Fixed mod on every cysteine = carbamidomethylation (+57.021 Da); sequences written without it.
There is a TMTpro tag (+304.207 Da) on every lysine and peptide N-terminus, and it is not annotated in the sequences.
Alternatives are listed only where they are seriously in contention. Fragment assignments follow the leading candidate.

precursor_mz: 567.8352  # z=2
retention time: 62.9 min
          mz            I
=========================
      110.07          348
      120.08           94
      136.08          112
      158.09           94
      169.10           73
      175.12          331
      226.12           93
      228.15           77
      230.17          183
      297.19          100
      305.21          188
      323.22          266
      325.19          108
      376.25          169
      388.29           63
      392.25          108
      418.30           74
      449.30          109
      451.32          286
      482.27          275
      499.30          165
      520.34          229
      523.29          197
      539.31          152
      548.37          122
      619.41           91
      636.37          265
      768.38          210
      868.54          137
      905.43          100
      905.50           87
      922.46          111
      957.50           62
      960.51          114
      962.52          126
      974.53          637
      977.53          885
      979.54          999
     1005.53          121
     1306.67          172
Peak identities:
175.12 → y1
499.30 → y5
392.25 → b1
523.29 → b2
636.37 → b3
158.09 → y1-NH3
482.27 → y5-NH3
305.21 → whole tag
Candidate sequences:
1. SMIPAGVR	high, 98%
Modified residues: only the fixed ones; Elemental formula: C43[13C]7H88N12[15N]2O13S; Calculated monoisotopic mass: 1133.6552 Da; Precursor mass error: +0.6 ppm; Bond coverage: 4 of 7; Protein match: Pleckstrin homology-like domain family B member 1 (Phldb1, Q6PDH0); Taxon: Mus musculus; Observed mass: 1133.656 Da; Order not fixed by the main ion series: P4-V7

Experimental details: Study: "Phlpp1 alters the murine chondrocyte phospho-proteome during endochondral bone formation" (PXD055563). Taxonomy: Mus musculus. Sample details: material: chondrocytes; extract: total protein (unenriched); fraction: 09. Protease for the digest: trypsin. Acquisition instrument: Orbitrap Fusion Lumos.